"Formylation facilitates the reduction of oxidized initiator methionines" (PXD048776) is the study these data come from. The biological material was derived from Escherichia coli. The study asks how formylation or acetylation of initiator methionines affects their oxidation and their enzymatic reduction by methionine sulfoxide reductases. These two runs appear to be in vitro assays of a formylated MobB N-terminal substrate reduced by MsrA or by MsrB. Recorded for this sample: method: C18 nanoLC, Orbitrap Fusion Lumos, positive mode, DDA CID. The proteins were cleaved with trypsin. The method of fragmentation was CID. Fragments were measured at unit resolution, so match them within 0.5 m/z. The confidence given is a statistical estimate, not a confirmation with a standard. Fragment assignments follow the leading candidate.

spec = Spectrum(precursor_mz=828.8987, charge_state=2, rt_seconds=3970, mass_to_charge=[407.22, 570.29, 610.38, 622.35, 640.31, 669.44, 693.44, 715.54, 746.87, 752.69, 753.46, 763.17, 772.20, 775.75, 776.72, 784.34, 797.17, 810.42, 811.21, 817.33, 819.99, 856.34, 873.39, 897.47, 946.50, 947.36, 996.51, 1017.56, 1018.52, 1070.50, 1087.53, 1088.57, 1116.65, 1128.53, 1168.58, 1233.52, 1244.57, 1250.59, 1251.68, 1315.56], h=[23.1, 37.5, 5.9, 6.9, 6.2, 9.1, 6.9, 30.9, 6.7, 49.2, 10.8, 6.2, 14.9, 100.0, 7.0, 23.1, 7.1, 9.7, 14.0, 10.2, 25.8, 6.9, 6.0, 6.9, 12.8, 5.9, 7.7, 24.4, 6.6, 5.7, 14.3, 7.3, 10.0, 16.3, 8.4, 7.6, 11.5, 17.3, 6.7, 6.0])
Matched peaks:
m/z 407.22: y3 +PYK
m/z 570.29: y4 +Y
m/z 669.44: y5 +V
m/z 784.34: y6 +D
m/z 897.47: y7 +I
m/z 996.51: y8 +V
m/z 1168.58: y10 +GD
m/z 1315.56: y11 +M(+15.99)
m/z 715.54: y12 2+ +N
m/z 772.20: y13 2+ +L
m/z 873.39: b8
m/z 1087.53: b10 +DV
m/z 1250.59: b11 +Y
m/z 856.34: b8-NH3
m/z 1070.50: b10-NH3
m/z 1233.52: b11-NH3
m/z 819.99: prec-H2O 2+
m/z 1088.57: b10 iso1
m/z 1251.68: b11 iso1
Proposed peptide: NLNM(+15.99)GDVIDVYPYK (secure)
Modified residues: oxidation on M4 | Calculated mass: 1655.7865 Da | Share of listed intensity explained: 44% | Cleavages seen: 10 of 13 | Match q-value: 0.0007 | Protein: Aconitate hydratase B (acnB, P36683) | Residues: 300-313 | Protein's organism: Escherichia coli | Precursor neutral mass: 1655.783 Da | Specificity: one end was not made by the enzyme